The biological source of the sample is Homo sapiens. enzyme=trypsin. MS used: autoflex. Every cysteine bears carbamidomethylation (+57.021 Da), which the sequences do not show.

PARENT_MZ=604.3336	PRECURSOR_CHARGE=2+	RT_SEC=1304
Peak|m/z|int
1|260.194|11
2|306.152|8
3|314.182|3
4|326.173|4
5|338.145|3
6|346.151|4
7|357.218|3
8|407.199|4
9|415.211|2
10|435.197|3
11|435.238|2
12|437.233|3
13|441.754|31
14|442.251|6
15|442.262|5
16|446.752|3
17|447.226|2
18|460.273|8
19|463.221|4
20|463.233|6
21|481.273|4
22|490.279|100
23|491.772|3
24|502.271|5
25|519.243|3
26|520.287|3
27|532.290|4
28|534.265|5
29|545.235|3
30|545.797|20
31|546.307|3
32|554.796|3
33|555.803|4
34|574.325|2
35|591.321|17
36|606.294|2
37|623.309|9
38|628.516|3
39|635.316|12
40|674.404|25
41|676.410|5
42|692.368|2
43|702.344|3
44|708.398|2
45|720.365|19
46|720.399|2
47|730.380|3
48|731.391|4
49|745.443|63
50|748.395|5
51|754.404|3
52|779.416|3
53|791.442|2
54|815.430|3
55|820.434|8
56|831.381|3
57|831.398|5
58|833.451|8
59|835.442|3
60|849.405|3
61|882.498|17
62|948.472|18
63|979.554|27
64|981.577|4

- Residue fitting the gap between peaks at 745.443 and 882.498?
  Measured gap 137.055 versus residue mass 137.059: a match to histidine (H).

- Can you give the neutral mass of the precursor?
  Applying (m/z − 1.00728) × 2 yields 1206.653 Da.

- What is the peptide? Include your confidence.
  VEPHATIAEIK (confidence 0.99)

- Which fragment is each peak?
  y2: 260.194
int PHA: 306.152
b3: 326.173
int PHAT: 407.199
int EPHA: 435.197
y8++: 441.754
y4-H2O: 442.262
y4: 460.273
b4: 463.233
y9-H2O++: 481.273
y9++: 490.279
int PHATI: 520.287
b5: 534.265
y10-H2O++: 545.797
y10++: 554.796
int PHATIA: 591.321
b6: 635.316
y6: 674.404
a7: 720.399
b7-H2O: 730.380
y7: 745.443
b7: 748.395
y8: 882.498
b9: 948.472
y9: 979.554

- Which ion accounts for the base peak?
  The ion y9++ accounts for m/z 490.279: the last 9 residues (PHATIAEIK), charge 2+.

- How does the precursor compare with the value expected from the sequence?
  Using the theoretical m/z of 604.3377, one obtains an error of -6.8 ppm.

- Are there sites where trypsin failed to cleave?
  Missed cleavages: none.

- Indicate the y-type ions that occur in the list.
  y2, y4, y6, y7, y8, y9 and y10.